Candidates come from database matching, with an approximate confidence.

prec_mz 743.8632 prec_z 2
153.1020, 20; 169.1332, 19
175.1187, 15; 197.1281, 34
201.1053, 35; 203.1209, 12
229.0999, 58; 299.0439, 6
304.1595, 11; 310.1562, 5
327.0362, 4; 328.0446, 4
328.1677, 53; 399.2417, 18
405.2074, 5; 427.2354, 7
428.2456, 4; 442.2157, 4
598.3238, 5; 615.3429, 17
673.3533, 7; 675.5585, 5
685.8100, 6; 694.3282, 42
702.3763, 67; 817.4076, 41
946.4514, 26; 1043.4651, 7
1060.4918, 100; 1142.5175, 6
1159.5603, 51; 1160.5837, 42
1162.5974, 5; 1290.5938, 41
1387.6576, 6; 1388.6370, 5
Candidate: VPMVNEDSPITER, probability 99%
Calculated mass: 1485.7133 Da
Protein: Fe/S biogenesis protein NfuA (nfuA, Q9I2P8)
Order taken from the database: P9-I10
Ion assignments:
a2	169.1332
y1	175.1187
b2	197.1281
PM-CO internal	201.1053
PM internal	229.0999
y2	304.1595
b3-H2O	310.1562
b3	328.1677
a4	399.2417
y3	405.2074
b4	427.2354
y5-NH3	598.3238
y5	615.3429
y12-NH3^2+	685.8100
y12^2+	694.3282
y6	702.3763
y7	817.4076
y8	946.4514
y9-NH3	1043.4651
y9	1060.4918
y10-NH3	1142.5175
y10	1159.5603
y11	1290.5938
y12	1387.6576

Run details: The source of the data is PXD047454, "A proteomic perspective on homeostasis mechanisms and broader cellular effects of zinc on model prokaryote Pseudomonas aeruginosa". Sample origin: Pseudomonas aeruginosa PAO1. The sample: material: cells; medium: M9 minimal medium; time: 16 h (mid-log phase). The proteins had been digested by trypsin. Instrument used: Q Exactive.